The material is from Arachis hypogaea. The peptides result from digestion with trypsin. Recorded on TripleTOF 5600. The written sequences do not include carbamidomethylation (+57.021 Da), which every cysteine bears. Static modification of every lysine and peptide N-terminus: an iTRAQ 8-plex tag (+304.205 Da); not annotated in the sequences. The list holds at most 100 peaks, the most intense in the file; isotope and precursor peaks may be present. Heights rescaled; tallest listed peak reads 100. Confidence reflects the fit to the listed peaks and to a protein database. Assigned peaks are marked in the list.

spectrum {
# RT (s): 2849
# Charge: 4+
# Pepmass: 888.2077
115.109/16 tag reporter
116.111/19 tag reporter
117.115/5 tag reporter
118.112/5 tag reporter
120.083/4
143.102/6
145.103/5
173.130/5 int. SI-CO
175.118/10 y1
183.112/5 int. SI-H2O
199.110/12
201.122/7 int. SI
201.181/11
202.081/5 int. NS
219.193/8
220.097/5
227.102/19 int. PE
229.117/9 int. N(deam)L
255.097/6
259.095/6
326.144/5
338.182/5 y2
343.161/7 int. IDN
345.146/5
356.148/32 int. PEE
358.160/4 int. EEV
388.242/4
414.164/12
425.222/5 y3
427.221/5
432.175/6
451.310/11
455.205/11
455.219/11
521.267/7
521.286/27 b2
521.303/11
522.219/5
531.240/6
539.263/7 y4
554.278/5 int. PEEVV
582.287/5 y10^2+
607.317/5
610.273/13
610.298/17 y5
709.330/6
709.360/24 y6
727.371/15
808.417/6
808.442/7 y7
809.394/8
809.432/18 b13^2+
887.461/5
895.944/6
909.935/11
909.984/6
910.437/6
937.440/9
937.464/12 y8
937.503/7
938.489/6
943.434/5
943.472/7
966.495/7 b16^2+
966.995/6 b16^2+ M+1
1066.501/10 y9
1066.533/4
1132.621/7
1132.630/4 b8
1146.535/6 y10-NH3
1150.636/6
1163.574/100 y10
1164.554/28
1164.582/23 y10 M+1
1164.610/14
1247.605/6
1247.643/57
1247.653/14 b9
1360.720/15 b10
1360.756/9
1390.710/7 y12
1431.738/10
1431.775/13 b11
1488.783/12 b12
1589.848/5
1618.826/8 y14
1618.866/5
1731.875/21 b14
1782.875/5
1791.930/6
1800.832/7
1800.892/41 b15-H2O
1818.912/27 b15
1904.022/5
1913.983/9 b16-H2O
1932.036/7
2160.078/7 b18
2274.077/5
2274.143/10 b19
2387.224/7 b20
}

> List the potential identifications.
TDSRPSIAN(deam)LAGENSIIDNLPEEVVANSYR - 95%

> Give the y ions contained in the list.
y1, y2, y3, y4, y5, y6, y7, y8, y9, y10, y12 and y14.

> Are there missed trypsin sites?
None present.